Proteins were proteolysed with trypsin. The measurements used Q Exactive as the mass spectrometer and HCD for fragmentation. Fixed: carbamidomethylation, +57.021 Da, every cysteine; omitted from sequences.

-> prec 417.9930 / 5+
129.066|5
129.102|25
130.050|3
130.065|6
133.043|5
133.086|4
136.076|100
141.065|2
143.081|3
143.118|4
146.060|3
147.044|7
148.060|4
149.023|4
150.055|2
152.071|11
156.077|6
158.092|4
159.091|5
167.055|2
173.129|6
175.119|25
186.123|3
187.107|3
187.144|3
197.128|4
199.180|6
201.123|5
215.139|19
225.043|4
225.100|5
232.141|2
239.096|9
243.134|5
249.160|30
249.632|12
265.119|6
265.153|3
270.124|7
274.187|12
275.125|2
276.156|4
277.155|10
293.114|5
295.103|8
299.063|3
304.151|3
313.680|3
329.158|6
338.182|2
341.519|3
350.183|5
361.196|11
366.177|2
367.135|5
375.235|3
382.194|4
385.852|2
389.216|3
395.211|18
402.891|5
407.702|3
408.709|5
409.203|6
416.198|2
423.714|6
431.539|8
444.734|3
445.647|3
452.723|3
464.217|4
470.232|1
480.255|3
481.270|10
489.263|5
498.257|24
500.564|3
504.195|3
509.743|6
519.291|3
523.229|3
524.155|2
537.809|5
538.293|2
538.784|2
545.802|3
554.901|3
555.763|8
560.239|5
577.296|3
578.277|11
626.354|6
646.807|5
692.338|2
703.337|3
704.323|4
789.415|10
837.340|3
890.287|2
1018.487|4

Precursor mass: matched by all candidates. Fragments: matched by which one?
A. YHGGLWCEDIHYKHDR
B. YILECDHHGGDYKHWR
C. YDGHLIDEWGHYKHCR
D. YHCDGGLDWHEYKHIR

B.

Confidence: confident, 99%
Labelled peaks: Y immonium (136.076), a2 (249.160), y1 (175.119), y3 (498.257), internal-LE-CO (215.139), y5++ (395.211), y3++ (249.632), y2 (361.196), y9++ (578.277), y5 (789.415), b2 (277.155), y10+++ (431.539), y4 (626.354), y8++ (509.743), internal-LE (243.134), C(cam) immonium (133.043), y10++ (646.807), W immonium (159.091), internal-HGGD (367.135), y1-NH3 (158.092), y8 (1018.487), internal-GDYK (464.217), y11++ (704.323), y12+++ (523.229), y4++ (313.680), y6++ (452.723), internal-HH (275.125), y9+++ (385.852)